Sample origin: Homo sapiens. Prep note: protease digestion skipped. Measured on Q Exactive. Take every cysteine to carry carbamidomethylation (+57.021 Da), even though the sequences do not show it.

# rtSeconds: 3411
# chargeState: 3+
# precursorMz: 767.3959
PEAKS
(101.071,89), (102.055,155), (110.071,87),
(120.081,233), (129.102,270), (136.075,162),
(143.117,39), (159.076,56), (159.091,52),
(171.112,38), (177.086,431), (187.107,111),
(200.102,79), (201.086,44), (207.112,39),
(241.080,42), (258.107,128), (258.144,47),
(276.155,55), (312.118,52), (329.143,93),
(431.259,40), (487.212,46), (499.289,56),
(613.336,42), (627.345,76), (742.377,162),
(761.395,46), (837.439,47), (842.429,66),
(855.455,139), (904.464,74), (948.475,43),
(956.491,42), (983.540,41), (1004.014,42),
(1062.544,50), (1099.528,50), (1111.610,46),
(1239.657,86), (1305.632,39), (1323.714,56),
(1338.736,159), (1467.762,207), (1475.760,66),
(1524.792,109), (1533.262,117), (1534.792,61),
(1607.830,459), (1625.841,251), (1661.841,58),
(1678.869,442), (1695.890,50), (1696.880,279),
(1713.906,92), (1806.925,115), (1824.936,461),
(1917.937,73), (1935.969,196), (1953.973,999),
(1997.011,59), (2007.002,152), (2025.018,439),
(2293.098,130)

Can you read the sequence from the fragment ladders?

The precursor appears at m/z 767.3959 with charge 3+; its neutral mass is 2299.166 Da.

b ions read from the N-terminal end; the starting point is a proton (1.007):
b2 201.086: +200.079 = tentatively A + E, order unknown
b ion 499.289: +298.203 = residues not identified by this step
b ion 627.345: +128.056 = Q
b ion 742.377: +115.032 = D
b ion 855.455: +113.078 = L/I
b ion 983.540: +128.085 = K
b ion 1111.610: +128.070 = Q
b ion 1239.657: +128.047 = Q
b ion 1338.736: +99.079 = V
b ion 1467.762: +129.026 = E
b ion 1524.792: +57.030 = G
b ion 1625.841: +101.049 = T
b ion 1696.880: +71.039 = A
b ion 1824.936: +128.056 = Q
b ion 1953.973: +129.037 = E
b ion 2025.018: +71.045 = A
Whole peptide (MH+, less water) minus the last b ion: 257.14 = tentatively E + K, or R + T, order unknown

Putting the steps together: [200.079][298.203]QDLKQQVEGTAQEA[257.14]. This is not a full sequence. Mass does not tell L from I, so L stands for either.

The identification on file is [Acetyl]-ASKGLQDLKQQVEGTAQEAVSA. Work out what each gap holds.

200.079 = [Acetyl]-AS (calculated 200.080)
298.203 = KGL (calculated 298.200)
257.14 = VSA (calculated 257.138)
Whole peptide: calculated 2299.166 Da, measured 2299.166.

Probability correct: 99%
Ions assigned: 101.071 (imm. Q), 102.055 (imm. E), 143.117 (int(GL-CO)), 159.076 (y2-H2O), 171.112 (int(GL)), 177.086 (y2), 187.107 (int(VS)), 200.102 (int(AQ)), 201.086 (b2), 258.107 (int(QE)), 258.144 (y3-H2O), 276.155 (y3), 329.143 (int(AQE)), 499.289 (b5), 627.345 (b6), 742.377 (b7), 761.395 (parent-H2O^3), 837.439 (b8-H2O), 855.455 (b8), 904.464 (b17-NH3^2), 983.540 (b9), 1004.014 (b19-H2O^2), 1062.544 (b20^2), 1111.610 (b10), 1239.657 (b11), 1338.736 (b12), 1467.762 (b13), 1524.792 (b14), 1607.830 (b15-H2O), 1625.841 (b15), 1678.869 (b16-H2O), 1696.880 (b16), 1806.925 (b17-H2O), 1824.936 (b17), 1935.969 (b18-H2O), 1953.973 (b18), 1997.011 (a19), 2007.002 (b19-H2O), 2025.018 (b19)